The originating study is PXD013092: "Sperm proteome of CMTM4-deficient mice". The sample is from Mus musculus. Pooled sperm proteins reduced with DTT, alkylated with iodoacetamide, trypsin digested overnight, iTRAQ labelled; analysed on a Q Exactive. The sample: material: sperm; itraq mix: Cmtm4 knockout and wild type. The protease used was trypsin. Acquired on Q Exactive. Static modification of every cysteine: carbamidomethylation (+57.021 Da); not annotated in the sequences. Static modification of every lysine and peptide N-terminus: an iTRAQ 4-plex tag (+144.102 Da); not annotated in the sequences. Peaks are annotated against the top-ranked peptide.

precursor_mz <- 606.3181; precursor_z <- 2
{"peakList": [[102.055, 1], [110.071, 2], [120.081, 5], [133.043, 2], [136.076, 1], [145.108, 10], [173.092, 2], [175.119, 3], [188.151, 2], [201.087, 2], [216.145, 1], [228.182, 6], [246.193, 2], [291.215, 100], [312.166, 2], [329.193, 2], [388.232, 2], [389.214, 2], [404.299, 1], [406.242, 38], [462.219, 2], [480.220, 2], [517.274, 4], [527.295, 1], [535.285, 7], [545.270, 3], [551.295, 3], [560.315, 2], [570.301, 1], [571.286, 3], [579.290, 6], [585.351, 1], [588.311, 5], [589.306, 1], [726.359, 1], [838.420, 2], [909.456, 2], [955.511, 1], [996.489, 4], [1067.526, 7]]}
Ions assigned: 145.108 (tag ion), 120.081 (imm. F), 996.489 (y(10)), 175.119 (y(1)), 312.166 (y(5)(2+)), 838.420 (y(8)), 329.193 (y(3)), 909.456 (y(9)), 188.151 (a(1)), 589.306 (b(6)), 216.145 (b(1))
Putative peptide: ASAGSAFFPGR (0.90)
Molecular formula: C52[13C]3H82N15[15N]O15; Backbone bonds with an ion: 6 of 10; From protein: Phenylalanine--tRNA ligase beta subunit (Farsb, Q9WUA2); Taxon: Mus musculus; Neutral mass: 1210.622 Da; Order taken from the database: G4-A6, P9-G10